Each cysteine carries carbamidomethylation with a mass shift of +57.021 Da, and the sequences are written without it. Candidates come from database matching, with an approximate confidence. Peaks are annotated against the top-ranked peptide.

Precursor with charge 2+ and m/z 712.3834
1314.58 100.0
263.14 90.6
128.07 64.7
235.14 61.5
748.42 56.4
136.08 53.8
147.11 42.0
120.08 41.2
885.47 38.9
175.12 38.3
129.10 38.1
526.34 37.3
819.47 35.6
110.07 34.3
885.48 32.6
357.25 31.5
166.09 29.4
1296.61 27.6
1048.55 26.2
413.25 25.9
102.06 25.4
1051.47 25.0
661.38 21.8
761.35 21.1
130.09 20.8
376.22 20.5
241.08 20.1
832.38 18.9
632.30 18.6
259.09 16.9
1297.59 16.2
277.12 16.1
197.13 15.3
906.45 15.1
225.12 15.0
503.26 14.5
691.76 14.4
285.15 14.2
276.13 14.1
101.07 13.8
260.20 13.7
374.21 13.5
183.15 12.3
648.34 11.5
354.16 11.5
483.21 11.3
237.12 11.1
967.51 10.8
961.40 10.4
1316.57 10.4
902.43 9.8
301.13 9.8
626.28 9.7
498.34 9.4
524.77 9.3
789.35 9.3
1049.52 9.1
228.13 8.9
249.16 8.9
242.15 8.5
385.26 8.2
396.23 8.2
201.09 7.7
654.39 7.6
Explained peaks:
* 147.11 = y1 +K
* 260.20 = y2 +L
* 661.38 = y7
* 748.42 = y8 +S
* 885.48 = y9 +H
* 1048.55 = y10 +Y
* 524.77 = y10++
* 263.14 = b2 +VY
* 376.22 = b3 +I
* 1051.47 = b10
* 129.10 = y1-H2O
* 130.09 = y1-NH3
* 235.14 = a2
* 228.13 = int. GGL
* 110.07 = imm H
* 136.08 = imm Y
Assignment: VYIYHSSSGGLLK, probability 99%
Mods: none
Calculated mass: 1422.7507 Da
Mass error: +1.1 ppm
Matched intensity: 37%
Backbone bonds with an ion: 8 of 12
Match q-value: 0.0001
Protein: Integrin alpha 3 variant B (Itga3, I4DUB5)
Protein positions: 399-411
Organism: Rattus norvegicus
Observed mass: 1422.752 Da
Stretches of unproven order: V1-Y2, S7-G10

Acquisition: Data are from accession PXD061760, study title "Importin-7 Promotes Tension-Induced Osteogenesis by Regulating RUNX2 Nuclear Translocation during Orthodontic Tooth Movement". organism=Rattus norvegicus. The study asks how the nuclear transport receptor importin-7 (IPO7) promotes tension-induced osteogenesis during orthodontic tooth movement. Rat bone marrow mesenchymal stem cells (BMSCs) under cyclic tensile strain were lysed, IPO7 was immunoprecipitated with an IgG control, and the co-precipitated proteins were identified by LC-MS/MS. Conditions of this sample: material: bone marrow mesenchymal stem cells (lysate); pull-down: IgG control; extract: immunoprecipitate. Enzymatic digestion was performed using trypsin. The instrument was Q Exactive. These are deconvoluted peaks, so an ion of higher charge, the precursor included, can appear at its 1+ m/z.